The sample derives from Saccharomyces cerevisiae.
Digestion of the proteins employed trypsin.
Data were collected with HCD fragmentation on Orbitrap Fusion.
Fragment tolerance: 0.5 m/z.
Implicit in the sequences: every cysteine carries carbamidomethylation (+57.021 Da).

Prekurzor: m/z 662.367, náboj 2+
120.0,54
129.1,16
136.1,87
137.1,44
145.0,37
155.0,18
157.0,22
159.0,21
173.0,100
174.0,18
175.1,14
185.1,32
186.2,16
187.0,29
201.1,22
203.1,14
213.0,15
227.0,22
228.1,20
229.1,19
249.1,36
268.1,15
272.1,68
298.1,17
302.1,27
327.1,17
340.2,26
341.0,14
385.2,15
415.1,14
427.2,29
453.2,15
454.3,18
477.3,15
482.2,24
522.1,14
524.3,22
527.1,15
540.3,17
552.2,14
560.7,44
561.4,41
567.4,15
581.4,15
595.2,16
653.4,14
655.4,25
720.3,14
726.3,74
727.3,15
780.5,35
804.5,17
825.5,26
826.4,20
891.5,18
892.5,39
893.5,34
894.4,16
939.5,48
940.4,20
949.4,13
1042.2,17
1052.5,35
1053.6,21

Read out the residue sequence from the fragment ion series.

Since the precursor at m/z 662.367 has charge 2+, its neutral mass is 1322.719 Da.

y ions, from the C-terminus, starting at water plus a proton (19.018):
y2 203.1: +184.1 = maybe A + L/I, or P + S; order not shown
y3 340.2: +137.1 = H
y4 427.2: +87.0 = S
y5 540.3: +113.1 = L/I
y6 655.4: +115.1 = D
y7 726.3: +70.9 = A
y8 825.5: +99.2 = V
y9 939.5: +114.0 = N
y10 1052.5: +113.0 = L/I
Beyond the last y ion, up to the whole peptide (MH+): 271.2 = maybe D + R; order not shown

For the b series, read from the N-terminus and start from a proton (1.007):
b2 173.0: +172.0 = maybe A + T, or D + G; order not shown
b3 272.1: +99.1 = V
b4 385.2: +113.1 = L/I

Reading, N- to C-terminus: [gap 172.0]VLNVADLSH[gap 184.1] (unresolved stretches are given as masses). Read L as L or I.

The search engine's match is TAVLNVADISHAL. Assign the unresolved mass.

Gap 172.0 -> TA (172.085)
Gap 184.1 -> AL (184.121)
The peptide's calculated mass is 1322.719 Da.

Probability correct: 99%
Annotated peaks: a2 = 145.0; b2-18 = 155.0; b2 = 173.0; y2-18 = 185.1; y2 = 203.1; b3 = 272.1; y3 = 340.2; b4 = 385.2; y4 = 427.2; b5-17 = 482.2; y5 = 540.3; b11^2 = 561.4; b6-17 = 581.4; precursor-18^2 = 653.4; y6 = 655.4; y7 = 726.3; y7 13C = 727.3; y8 = 825.5; y9 = 939.5; y9 13C = 940.4; y10 = 1052.5; y10 13C = 1053.6